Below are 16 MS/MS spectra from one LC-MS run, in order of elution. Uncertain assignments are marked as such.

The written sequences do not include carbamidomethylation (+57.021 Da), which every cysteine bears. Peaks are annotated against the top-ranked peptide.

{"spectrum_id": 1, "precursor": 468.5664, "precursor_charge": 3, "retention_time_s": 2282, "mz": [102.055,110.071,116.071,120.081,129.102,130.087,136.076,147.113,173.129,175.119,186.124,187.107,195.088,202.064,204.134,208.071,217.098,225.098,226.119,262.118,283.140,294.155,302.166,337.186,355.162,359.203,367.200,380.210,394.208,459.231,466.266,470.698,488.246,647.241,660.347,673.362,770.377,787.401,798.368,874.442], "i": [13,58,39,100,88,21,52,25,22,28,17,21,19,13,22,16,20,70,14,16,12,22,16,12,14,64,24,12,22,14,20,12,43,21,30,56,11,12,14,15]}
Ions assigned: no assignments
Shortlist: no reliable match

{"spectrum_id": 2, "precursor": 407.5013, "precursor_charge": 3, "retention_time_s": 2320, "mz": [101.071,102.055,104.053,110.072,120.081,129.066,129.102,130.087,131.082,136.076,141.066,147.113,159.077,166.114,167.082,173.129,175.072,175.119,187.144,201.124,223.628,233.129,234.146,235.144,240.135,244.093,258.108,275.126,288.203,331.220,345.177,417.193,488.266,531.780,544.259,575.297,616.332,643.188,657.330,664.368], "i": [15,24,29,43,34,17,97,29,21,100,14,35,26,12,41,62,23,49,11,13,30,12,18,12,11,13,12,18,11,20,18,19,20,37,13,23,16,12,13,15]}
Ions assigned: no assignments
Shortlist: unidentified

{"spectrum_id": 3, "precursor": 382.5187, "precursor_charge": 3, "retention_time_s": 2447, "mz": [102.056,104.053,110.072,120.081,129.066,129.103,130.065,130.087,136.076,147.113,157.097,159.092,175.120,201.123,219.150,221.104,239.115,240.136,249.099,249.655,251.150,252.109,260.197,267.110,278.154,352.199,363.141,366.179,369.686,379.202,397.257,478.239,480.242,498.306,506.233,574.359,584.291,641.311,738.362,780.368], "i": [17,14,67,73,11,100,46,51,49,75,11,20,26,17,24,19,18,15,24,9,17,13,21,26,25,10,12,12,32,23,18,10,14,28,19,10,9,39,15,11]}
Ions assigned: 147.11: y1; 278.15: y2; 379.20: y3; 480.24: y4; 780.37: y6; 366.18: b3; 129.10: y1-H2O; 130.09: y1-NH3; 201.12: a2; 102.06: immonium E; 104.05: immonium M; 110.07: immonium H; 159.09: immonium W
Shortlist:
  VEHNWTTMK (good)
Mods: none
Precursor error: +0.6 ppm
From protein: Uncharacterized protein (DPMN_121039, A0A9D4JP42)

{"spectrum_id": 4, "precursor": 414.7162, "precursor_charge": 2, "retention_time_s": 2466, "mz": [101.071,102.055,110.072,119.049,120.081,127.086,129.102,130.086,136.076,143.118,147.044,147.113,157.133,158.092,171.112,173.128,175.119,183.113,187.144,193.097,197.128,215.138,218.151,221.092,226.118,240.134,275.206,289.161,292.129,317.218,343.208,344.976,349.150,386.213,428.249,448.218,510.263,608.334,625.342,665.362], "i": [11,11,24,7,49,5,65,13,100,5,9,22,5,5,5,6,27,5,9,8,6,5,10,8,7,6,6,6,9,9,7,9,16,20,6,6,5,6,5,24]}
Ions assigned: 147.11: y1; 218.15: y2; 317.22: y3; 608.33: y5; 665.36: y6; 221.09: b2; 129.10: y1-H2O; 130.09: y1-NH3; 428.25: y4-NH3; 193.10: a2; 349.15: GYQ internal; 448.22: GYQV internal; 101.07: immonium Q; 136.08: immonium Y
Shortlist:
  YGYQVAK (good)
Mods: none
Precursor error: +0.1 ppm
From protein: Fringe-like glycosyltransferase domain-containing protein (DPMN_009185, A0A9D4RZW8)

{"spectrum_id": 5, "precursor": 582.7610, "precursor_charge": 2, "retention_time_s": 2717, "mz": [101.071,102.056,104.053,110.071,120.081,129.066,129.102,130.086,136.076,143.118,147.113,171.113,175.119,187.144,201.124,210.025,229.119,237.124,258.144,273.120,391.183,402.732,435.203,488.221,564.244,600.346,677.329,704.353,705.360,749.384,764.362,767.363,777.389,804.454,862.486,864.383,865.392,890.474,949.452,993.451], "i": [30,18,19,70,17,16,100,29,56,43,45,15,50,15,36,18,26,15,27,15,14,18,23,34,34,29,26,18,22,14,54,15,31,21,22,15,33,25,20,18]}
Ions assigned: no assignments
Shortlist: not identified

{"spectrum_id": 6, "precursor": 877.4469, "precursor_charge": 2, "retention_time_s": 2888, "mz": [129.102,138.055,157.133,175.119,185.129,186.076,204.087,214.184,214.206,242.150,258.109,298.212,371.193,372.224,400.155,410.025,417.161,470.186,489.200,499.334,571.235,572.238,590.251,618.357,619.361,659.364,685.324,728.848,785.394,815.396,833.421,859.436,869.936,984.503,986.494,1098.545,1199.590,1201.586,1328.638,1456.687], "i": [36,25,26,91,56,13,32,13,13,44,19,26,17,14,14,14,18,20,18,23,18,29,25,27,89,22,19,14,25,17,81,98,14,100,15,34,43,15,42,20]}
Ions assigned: no assignments
Shortlist: no peptide assigned

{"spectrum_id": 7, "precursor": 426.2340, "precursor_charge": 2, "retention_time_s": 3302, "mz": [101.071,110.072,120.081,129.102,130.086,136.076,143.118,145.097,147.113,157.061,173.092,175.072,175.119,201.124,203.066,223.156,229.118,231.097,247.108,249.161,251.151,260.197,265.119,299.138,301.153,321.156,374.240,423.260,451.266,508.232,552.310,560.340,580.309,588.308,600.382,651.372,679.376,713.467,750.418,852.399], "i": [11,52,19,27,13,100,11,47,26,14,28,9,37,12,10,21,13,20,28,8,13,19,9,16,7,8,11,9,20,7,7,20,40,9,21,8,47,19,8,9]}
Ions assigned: 175.12: y1; 451.27: y3; 580.31: y4; 679.38: y5; 750.42: y6; 173.09: b2; 321.16: y2-NH3; 145.10: a2; 201.12: VE-CO internal; 229.12: VE internal; 136.08: immonium Y
Shortlist:
  TAVELYR (good)
Mods: none
Precursor error: -1.7 ppm
From protein: RPN1 N-terminal domain-containing protein (DPMN_010339, A0A9D4S0V8)

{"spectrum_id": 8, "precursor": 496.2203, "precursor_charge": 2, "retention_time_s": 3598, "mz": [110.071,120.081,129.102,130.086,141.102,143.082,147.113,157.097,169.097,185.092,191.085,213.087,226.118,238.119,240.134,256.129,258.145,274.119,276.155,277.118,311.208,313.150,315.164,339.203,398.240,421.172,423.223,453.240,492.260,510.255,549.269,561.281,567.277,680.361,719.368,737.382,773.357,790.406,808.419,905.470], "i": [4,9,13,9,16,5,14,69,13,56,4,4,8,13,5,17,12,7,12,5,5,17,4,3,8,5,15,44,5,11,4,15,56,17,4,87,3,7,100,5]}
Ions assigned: 561.28: y5; 773.36: y7; 191.09: a2
Shortlist:
  SMPDPMSAR (tentative)
Likely also present: SPAGIGSFEK, charge 2, m/z 496.76; its peaks: 147.11: y1; 185.09: b2; 256.13: b3; 276.16: y2; 313.15: b4; 423.22: y3; 510.26: y4; 567.28: y5; 680.36: y6; 737.38: y7; 808.42: y8; 905.47: y9

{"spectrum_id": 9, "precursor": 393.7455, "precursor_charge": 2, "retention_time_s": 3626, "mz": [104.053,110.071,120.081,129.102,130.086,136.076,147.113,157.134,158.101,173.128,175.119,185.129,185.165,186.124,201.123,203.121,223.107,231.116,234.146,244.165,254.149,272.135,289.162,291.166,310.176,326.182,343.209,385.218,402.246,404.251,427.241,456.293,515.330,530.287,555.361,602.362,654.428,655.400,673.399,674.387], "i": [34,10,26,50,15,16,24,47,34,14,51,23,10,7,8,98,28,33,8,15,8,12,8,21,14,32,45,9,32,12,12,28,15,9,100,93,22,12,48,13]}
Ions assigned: 175.12: y1; 289.16: y2; 402.25: y3; 515.33: y4; 602.36: y5; 673.40: y6; 185.13: b2; 272.14: y2-NH3; 385.22: y3-NH3; 254.15: b3-H2O; 157.13: a2; 244.17: a3
Shortlist:
  LASLLNR (firm)
Mods: none
Precursor error: +0.6 ppm

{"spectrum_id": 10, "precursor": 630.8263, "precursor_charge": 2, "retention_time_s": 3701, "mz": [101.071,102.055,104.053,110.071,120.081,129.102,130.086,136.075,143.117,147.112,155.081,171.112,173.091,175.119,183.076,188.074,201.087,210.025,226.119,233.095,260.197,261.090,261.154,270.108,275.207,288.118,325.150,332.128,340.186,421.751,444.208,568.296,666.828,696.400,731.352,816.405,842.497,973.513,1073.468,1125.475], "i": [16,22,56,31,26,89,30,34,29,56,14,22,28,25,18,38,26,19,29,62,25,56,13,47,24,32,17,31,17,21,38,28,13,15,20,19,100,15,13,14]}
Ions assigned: 147.11: y1; 275.21: y2; 842.50: y7; 421.75: y7 2+; 201.09: b2; 288.12: b3; 129.10: y1-H2O; 130.09: y1-NH3; 183.08: b2-H2O; 270.11: b3-H2O; 102.06: a1; 173.09: a2; 340.19: PLE internal; 568.30: PLELD internal; 104.05: immonium M
Shortlist:
  EASMPLELDKK (good)
Mods: none
Precursor error: -4.0 ppm
From protein: Lissencephaly-1 homolog (DPMN_033976, A0A9D4M714)

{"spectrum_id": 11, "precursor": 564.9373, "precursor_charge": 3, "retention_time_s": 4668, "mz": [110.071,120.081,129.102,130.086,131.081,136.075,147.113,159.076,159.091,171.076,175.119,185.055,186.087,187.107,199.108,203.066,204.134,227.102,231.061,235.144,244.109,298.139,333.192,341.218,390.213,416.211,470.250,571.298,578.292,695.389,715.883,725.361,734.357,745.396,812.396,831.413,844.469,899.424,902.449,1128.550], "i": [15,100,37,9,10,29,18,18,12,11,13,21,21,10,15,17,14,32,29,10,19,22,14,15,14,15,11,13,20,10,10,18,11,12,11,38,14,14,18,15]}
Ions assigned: 175.12: y1; 831.41: y7; 416.21: y7 2+; 902.45: y8; 110.07: immonium H; 120.08: immonium F; 136.08: immonium Y
Shortlist:
  TTADTFGPAGEHYGLR (tentative)

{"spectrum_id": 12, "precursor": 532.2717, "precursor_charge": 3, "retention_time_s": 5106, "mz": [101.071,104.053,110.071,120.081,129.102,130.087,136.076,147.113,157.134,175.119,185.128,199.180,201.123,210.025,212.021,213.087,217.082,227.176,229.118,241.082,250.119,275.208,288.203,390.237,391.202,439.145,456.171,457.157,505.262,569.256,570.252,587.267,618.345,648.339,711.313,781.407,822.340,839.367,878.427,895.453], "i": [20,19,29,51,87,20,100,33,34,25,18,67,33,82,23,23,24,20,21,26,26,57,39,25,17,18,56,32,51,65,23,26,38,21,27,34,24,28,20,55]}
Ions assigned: no assignments
Shortlist: not identified

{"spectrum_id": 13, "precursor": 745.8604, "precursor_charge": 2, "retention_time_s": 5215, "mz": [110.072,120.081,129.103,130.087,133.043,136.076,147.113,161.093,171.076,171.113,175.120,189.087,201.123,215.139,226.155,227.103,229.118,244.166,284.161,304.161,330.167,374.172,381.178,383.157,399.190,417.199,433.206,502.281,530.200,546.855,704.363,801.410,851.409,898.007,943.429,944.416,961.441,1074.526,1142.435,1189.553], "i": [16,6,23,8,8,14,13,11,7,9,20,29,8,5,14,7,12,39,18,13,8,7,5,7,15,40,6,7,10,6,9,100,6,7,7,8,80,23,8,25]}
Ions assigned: 175.12: y1; 961.44: y7; 1074.53: y8; 1189.55: y9; 215.14: b2; 417.20: b4; 943.43: y7-H2O; 944.42: y7-NH3; 284.16: b3-H2O; 399.19: b4-H2O; 110.07: immonium H
Shortlist:
  TLSDIMKQDHM[+15.9949]R (fair)
  TLSDIM[+15.9949]KQDHMR (speculative)
From protein: Heat shock 70 kDa protein 12A (DPMN_034019, A0A9D4M6R5)

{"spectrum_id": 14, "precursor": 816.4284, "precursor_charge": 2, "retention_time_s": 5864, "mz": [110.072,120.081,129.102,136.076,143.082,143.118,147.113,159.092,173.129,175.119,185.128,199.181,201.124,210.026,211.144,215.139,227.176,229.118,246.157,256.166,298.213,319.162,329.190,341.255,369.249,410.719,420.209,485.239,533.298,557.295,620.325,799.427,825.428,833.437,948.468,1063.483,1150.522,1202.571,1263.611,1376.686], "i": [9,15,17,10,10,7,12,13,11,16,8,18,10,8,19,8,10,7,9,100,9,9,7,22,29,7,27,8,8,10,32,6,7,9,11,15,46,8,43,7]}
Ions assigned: no assignments
Shortlist: no reliable match

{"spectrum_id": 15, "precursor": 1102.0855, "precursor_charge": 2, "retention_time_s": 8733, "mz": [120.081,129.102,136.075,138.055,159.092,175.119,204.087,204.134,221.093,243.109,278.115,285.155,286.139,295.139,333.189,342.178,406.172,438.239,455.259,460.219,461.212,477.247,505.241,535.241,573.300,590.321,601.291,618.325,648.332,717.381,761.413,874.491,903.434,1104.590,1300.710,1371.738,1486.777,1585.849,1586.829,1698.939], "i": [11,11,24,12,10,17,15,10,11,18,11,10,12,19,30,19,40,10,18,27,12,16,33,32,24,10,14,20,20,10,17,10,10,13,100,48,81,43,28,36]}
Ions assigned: no assignments
Shortlist: none found

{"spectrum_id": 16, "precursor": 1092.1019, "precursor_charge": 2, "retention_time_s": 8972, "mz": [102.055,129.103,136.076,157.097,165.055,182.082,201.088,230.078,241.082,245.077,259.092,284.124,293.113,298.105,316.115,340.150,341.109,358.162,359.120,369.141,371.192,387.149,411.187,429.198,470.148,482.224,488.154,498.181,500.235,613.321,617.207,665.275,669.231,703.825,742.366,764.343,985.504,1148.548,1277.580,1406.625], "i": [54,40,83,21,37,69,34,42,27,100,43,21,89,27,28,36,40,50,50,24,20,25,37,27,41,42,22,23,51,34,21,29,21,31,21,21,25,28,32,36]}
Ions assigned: no assignments
Shortlist: unidentified
Part of the spectrum fits: EDLAALEKDYEEVGVDSVEGEAEEEGGDEY, charge 3, m/z 1092.46; its peaks: 182.08: y1; 245.08: b2; 358.16: b3; 429.20: b4; 500.24: b5; 613.32: b6; 742.37: b7; 1148.55: b10; 1406.63: b12

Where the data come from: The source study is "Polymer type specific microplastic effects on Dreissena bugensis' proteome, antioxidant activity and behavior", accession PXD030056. The sample was taken from Dreissena rostriformis bugensis. Recorded for this sample: material: digestive gland. Protease used: trypsin. Run on Q Exactive HF-X.